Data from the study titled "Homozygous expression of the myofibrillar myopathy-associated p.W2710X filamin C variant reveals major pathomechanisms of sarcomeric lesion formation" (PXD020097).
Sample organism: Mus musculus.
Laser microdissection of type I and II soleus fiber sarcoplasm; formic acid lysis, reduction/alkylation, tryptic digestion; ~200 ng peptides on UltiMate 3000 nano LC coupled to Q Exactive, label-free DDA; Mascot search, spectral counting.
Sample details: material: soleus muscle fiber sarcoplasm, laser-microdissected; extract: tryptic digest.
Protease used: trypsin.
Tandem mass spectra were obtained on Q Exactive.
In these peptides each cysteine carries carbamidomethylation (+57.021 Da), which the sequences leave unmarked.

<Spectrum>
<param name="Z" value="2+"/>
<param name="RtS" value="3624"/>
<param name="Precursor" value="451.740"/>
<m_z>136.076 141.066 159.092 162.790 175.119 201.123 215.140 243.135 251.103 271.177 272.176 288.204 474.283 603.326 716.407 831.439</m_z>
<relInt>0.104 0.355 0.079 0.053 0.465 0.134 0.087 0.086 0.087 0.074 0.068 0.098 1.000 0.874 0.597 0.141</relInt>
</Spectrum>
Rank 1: ADLEWLR
Posterior probability: 99%
Chemical formula: C41H63N11O12
Calculated monoisotopic mass: 901.4658 Da
Explained intensity: 81%
Backbone bonds with an ion: 6 of 6
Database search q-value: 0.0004
Source protein: Nebulin (Neb, A0A571BF58)
Precursor neutral mass: 901.465 Da
Order not shown by the fragments: none
Peak assignments: 175.12: y_1 +R | 288.20: y_2 +L | 474.28: y_3 +W | 603.33: y_4 +E | 716.41: y_5 +L | 831.44: y_6 +D | 271.18: y_2-NH3 | 215.14: int(LE-CO) | 243.14: int(LE) | 159.09: immonium W